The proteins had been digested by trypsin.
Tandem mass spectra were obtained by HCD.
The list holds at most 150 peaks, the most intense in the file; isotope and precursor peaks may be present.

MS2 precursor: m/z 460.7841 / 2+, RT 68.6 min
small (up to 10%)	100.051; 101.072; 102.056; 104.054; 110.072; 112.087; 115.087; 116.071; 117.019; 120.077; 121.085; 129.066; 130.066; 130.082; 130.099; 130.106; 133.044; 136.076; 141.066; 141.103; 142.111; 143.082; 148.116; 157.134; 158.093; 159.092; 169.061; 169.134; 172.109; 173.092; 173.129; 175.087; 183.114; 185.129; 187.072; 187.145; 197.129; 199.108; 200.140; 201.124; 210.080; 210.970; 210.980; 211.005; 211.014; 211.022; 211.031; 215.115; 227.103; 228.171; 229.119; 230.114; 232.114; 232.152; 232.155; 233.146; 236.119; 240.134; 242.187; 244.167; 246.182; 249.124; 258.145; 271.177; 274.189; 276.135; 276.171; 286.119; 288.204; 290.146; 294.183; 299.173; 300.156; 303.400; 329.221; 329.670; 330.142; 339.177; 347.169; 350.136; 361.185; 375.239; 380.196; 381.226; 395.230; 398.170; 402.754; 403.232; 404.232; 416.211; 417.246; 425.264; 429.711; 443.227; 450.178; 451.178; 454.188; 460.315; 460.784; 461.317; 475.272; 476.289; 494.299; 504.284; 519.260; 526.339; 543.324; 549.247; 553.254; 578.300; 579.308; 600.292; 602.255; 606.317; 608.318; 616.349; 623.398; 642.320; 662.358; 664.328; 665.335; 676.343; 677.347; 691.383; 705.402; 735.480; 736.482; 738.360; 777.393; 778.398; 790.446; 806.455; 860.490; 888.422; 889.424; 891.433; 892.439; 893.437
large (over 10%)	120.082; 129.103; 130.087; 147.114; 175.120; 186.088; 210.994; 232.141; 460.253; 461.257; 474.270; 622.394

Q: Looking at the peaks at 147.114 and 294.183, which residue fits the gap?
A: gap=147.069; residue=phenylalanine (F); residue mass=147.068

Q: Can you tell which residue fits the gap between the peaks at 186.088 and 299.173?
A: Measured gap 113.085 versus residue mass 113.084: a match to leucine or isoleucine (L/I).

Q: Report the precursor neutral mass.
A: Neutral mass = 2 × (m/z − 1.00728) = 919.554 Da.

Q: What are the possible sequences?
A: {"ANIKVTFK": "99%"}

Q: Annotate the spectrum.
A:
mz,ion
120.08,imm. F
121.09,imm. F isotope
129.10,y1-H2O
130.09,y1-NH3
147.11,y1
148.12,y1 isotope
158.09,a2
169.06,b2-NH3
186.09,b2
271.18,a3
276.17,y2-H2O
294.18,y2
299.17,b3
329.22,internal KVT
395.23,y3
425.26,y7++
460.78,parent++
476.29,y4-H2O
494.30,y4
526.34,b5
622.39,y5
623.40,y5 isotope
735.48,y6
736.48,y6 isotope

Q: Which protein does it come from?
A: LD15586p (l(2)k09913, Q7K274), residues 339 to 346.

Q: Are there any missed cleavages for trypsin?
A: 1 found, after K4.

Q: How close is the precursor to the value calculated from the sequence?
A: The deviation from the calculated m/z of 460.7818 is +4.9 ppm.

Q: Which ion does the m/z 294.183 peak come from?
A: It is y2 at m/z 294.183: the last 2 residues (FK), charge 1+.